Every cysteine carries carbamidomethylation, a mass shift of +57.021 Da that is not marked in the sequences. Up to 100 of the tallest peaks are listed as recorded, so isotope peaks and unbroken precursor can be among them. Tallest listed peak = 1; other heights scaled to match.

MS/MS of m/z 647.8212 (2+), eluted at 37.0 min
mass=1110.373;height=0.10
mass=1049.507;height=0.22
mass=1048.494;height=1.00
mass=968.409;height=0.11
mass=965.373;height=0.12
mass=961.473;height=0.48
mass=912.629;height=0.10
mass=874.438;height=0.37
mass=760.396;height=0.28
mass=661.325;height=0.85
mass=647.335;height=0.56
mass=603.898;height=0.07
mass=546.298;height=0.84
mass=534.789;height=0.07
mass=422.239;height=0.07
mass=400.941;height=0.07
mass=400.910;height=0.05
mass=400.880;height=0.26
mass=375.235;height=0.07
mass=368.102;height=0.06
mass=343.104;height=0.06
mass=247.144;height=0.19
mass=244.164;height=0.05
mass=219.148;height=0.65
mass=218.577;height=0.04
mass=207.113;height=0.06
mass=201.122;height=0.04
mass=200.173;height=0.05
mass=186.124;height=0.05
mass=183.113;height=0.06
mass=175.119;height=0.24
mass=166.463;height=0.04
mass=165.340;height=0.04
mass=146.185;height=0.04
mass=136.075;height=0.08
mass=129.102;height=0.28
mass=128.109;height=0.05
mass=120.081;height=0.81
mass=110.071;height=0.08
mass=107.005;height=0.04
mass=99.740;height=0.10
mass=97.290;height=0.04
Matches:
1. VFSSNVDGNSLR 99%
Modifications: none
Elemental formula: C54H87N17O20
Precursor error: -2.7 ppm
Cleavages seen: 8 of 11
What each peak is:
y_10: 1048.494
y_6: 661.325
y_5: 546.298
immonium F: 120.081
a_2: 219.148
y_9: 961.473
y_8: 874.438
y_7: 760.396
y_1: 175.119
y_10 M+1: 1049.507
b_2: 247.144
y_3: 375.235
int SL-H2O: 183.113
int SL: 201.122

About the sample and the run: The biological source of the sample is Schistosoma mansoni. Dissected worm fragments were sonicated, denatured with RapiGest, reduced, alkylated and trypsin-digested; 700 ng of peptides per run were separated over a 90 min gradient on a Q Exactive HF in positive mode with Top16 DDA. Sample conditions: material: esophageal fragment of adult worm; time: adult, 45 days after mouse infection. Digestion: trypsin. The spectra were recorded on Q Exactive HF.